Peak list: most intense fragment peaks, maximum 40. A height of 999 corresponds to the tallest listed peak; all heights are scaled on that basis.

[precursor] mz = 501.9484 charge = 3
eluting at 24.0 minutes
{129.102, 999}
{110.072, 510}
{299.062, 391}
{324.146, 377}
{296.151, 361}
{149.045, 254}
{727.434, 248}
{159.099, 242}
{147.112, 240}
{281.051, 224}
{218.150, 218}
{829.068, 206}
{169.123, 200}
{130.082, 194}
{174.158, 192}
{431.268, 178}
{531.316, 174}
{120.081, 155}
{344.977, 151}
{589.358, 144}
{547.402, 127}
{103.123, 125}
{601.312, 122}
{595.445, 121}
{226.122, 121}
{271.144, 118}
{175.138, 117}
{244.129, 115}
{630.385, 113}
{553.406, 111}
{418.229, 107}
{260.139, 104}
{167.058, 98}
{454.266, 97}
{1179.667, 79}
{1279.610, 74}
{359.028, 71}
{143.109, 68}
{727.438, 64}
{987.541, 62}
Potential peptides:
1) HWPLDKPVIAEAK (confident, 99%)
PTMs: none
Precursor mass error: -0.8 ppm
Backbone bonds with an ion: 7 of 12
Observed mass: 1502.823 Da
Explained peaks:
  129.102 y1-H2O
  110.072 immonium H
  324.146 b2
  296.151 a2
  727.434 y7
  147.112 y1
  218.150 y2
  531.316 y5
  630.385 y6
  418.229 y4
  454.266 internal-PLDK

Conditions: Proteins were cut into peptides with trypsin.